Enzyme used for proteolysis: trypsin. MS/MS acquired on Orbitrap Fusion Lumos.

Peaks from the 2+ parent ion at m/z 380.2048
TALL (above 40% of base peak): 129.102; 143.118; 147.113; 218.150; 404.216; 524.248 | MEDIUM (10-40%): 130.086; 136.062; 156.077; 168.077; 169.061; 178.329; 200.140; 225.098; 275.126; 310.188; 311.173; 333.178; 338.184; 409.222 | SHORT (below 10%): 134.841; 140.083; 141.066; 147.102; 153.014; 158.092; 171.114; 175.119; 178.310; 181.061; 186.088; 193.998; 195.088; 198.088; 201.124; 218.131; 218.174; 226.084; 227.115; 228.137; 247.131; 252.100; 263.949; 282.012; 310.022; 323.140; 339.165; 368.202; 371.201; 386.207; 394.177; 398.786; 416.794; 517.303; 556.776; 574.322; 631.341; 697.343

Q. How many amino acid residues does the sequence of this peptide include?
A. Residues: 8.

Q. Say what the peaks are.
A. y2 at 218.150, y4 at 404.216, y1 at 147.113, y1-H2O at 129.102, int(GI-CO) at 143.118, b6-H2O at 524.248, y1-NH3 at 130.086, y3 at 333.178, b2-NH3 at 169.061, b4-H2O at 338.184, b2-H2O at 168.077, y2-H2O at 200.140, b5-H2O at 409.222, b3-H2O at 225.098, y6 at 574.322, y7 at 631.341, b2 at 186.088, y5 at 517.303, y2-NH3 at 201.124, y4-H2O at 386.207, b4-NH3 at 339.165, int(GGI) at 228.137, p-H2O(2+) at 371.201, a2 at 158.092, int(GI) at 171.114, b3-NH3 at 226.084

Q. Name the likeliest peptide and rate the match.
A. QGGIADAK [99%]